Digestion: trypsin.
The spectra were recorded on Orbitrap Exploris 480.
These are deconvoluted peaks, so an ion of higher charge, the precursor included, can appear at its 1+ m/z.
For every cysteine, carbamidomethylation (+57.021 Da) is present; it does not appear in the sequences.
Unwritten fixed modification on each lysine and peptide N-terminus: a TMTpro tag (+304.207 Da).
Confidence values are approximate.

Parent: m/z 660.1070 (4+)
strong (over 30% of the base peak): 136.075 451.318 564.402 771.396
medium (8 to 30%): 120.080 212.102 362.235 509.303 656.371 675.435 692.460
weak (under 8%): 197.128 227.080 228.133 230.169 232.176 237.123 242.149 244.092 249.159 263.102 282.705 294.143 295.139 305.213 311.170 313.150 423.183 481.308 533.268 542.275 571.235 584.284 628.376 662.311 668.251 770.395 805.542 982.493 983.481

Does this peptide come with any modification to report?
None.

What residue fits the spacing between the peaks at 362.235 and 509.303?
Taking the difference yields 147.068, in agreement with phenylalanine (F), residue mass 147.068.

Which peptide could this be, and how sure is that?
GFFDPNTEENLTYLQLK, probability 0.99

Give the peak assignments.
{"451.318": "y1 +K", "564.402": "y2 +L", "282.705": "y2(2+)", "692.460": "y3 +Q", "805.542": "y4 +L", "362.235": "b1 +G", "509.303": "b2 +F", "656.371": "b3 +F", "771.396": "b4 +D", "982.493": "b6 +PN", "675.435": "y3-NH3", "481.308": "a2", "628.376": "a3", "212.102": "PN internal", "228.133": "NL internal", "242.149": "LQ internal", "244.092": "EN internal", "263.102": "FD internal", "295.139": "PNT-H2O internal", "313.150": "PNT internal", "571.235": "PNTEE internal", "120.080": "imm(F)", "136.075": "imm(Y)", "305.213": "whole tag"}

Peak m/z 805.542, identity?
m/z 805.542 represents y4, namely the last 4 residues (LQLK), charge 1+.

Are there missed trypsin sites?
Missed sites: 0.

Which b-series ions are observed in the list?
b1, b2, b3, b4 and b6.